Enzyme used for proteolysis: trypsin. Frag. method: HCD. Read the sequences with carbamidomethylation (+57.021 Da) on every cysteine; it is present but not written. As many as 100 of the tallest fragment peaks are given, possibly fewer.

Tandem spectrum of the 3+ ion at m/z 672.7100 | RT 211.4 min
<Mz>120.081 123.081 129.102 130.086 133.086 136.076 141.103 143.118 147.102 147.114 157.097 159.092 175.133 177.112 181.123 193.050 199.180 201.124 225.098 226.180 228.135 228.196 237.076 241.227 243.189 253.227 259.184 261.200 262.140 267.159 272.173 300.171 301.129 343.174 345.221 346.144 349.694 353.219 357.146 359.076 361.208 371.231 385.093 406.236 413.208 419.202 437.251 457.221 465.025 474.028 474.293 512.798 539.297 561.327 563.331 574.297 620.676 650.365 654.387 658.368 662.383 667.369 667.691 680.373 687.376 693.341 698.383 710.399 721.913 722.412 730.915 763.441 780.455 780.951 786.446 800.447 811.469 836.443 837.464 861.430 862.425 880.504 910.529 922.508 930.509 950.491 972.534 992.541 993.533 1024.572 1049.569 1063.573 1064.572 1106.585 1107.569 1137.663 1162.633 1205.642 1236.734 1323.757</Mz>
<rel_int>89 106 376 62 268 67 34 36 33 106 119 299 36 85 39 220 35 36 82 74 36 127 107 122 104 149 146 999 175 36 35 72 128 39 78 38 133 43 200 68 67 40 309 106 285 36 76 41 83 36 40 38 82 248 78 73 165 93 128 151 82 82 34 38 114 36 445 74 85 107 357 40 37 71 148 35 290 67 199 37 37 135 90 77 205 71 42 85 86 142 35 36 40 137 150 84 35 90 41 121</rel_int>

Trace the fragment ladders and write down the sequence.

Precursor: m/z 672.7100; charge: 3+; neutral mass: 2015.108 Da.

y ions: C-terminus first, starting mass water plus a proton (19.018):
y1 147.114: +128.096 = K
y2 262.140: +115.026 = D
y3 361.208: +99.068 = V
y4 474.293: +113.085 = L/I
y5 561.327: +87.034 = S
y6 698.383: +137.056 = H
y7 811.469: +113.086 = L/I
y8 910.529: +99.060 = V
y9 1024.572: +114.043 = N
y10 1137.663: +113.091 = L/I
y11 1236.734: +99.071 = V
y12 1323.757: +87.023 = S
From the last y ion to the intact peptide (MH+): 692.36 = residues left unassigned

b series (read from the N-terminus; start 1.007, a proton):
b 157.097: +156.090 = possibly R, or G + V (order not shown)
b 343.174: +186.077 = W
b 457.221: +114.047 = N
b 693.341: +236.120 = possibly H + V (order not shown)
b 992.541: +299.200 = residues left unassigned
b 1106.585: +114.044 = N
b 1205.642: +99.057 = V

Combined: {156.090}WN{236.120}SVLNVLHSLVDK. These steps give only the mass of each gap. Read L as L or I.

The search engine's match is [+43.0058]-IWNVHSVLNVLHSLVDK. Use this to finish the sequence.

156.090 Da is [+43.0058]-I, whose residues add up to 156.090.
236.120 Da is VH, whose residues add up to 236.127.
Whole peptide: calculated 2015.095 Da, measured 2015.108.

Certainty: good, 90%
Peak identities: a_1+ = 129.102 | y_1-NH3+ = 130.086 | y_1+ = 147.114 | b_1+ = 157.097 | imm. W = 159.092 | SL internal = 201.124 | HS internal = 225.098 | LN internal = 228.135 | y_2+ = 262.140 | WN internal = 301.129 | b_2+ = 343.174 | y_6++ = 349.694 | y_3+ = 361.208 | y_7++ = 406.236 | HSVL internal = 437.251 | b_3+ = 457.221 | y_4+ = 474.293 | y_9++ = 512.798 | y_5+ = 561.327 | y_16+++ = 620.676 | y_12++ = 662.383 | y_6-H2O+ = 680.373 | b_5+ = 693.341 | y_6+ = 698.383 | y_13-H2O++ = 721.913 | y_13-NH3++ = 722.412 | y_13++ = 730.915 | y_14++ = 780.455 | y_7+ = 811.469 | y_15++ = 837.464 | b_7-H2O+ = 861.430 | b_7-NH3+ = 862.425 | y_8+ = 910.529 | y_16++ = 930.509 | b_8+ = 992.541 | y_9+ = 1024.572 | b_9+ = 1106.585 | y_10+ = 1137.663 | b_10+ = 1205.642 | y_11+ = 1236.734 | y_12+ = 1323.757